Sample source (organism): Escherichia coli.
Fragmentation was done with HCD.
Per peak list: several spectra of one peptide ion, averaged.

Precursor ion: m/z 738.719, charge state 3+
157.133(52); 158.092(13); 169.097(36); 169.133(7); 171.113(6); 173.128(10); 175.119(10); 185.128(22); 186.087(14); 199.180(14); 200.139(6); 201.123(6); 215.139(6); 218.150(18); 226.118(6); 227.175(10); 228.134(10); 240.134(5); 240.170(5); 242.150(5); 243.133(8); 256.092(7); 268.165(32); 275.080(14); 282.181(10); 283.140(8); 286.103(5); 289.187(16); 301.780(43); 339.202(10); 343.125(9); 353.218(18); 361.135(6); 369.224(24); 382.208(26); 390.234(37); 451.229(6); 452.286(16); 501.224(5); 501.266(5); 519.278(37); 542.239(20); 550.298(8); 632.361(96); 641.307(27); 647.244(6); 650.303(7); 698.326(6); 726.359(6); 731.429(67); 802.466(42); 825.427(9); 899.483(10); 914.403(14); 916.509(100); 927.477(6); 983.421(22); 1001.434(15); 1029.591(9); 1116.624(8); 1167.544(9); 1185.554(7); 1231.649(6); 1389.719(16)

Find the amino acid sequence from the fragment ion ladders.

A precursor at m/z 738.719 with charge 3+ means a neutral mass of 2213.135 Da.

Take water plus a proton (19.018) as the start and read the y series from the C-terminus:
y2 218.150: +199.132 = a gap that may be A + K (this step gives no order)
y3 289.187: +71.037 = A
y4 390.234: +101.047 = T
y5 519.278: +129.044 = E
y6 632.361: +113.083 = L/I
y7 731.429: +99.068 = V
y8 802.466: +71.037 = A
y9 916.509: +114.043 = N
y10 1029.591: +113.082 = L/I
y11 1116.624: +87.033 = S
y12 1231.649: +115.025 = D
y14 1389.719: +158.070 = a gap that may be A + S, or G + T (this step gives no order)
What is left from the last y ion to MH+: 824.42 = an unassigned stretch

b ions in order from the N-terminus, measured from a proton (1.007):
b2 185.128: +184.121 = a gap that may be A + L/I (this step gives no order)
b3 282.181: +97.053 = P
b4 353.218: +71.037 = A
b5 452.286: +99.068 = V
b? 726.359: +274.073 = an unassigned stretch
b? 825.427: +99.068 = V
b? 1185.554: +360.127 = an unassigned stretch

That gives <184.121>PAV<274.073>V<158.070>DSLNAVLETA<199.132>; these steps do not settle the rest. L = Leu or Ile.

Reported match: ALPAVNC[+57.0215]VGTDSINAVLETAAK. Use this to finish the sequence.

- AL: calculated 184.121, observed 184.121
- NC[+57.0215]: calculated 274.074, observed 274.073
- GT: calculated 158.069, observed 158.070
- AK: calculated 199.132, observed 199.132
The whole peptide comes to 2213.136 Da, against 2213.135 measured.

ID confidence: 99%
Identified fragments: y2 = 218.150, y3 = 289.187, y4 = 390.234, y5 = 519.278, y6 = 632.361, y7 = 731.429, y8 = 802.466, y9 = 916.509, y10 = 1029.591, y11 = 1116.624, y12 = 1231.649, y14 = 1389.719, b2 = 185.128, b3 = 282.181, b4 = 353.218, b5 = 452.286, b7 = 726.359, b8 = 825.427, b12 = 1185.554, y2-H2O = 200.139, y2-NH3 = 201.123, y5-H2O = 501.266, y9-NH3 = 899.483, y11-NH3^2 = 550.298, b12-H2O = 1167.544, a2 = 157.133, internal NA-CO = 158.092, internal PA = 169.097, internal AV = 171.113, internal NA = 186.087, internal LE-CO = 215.139, internal IN = 228.134, internal LE = 243.133, internal PAV = 268.165, internal NC[+57.0215] = 275.080, internal GTDS = 361.135, internal PAVN = 382.208, internal PAVNC[+57.0215] = 542.239, internal PAVNC[+57.0215]V = 641.307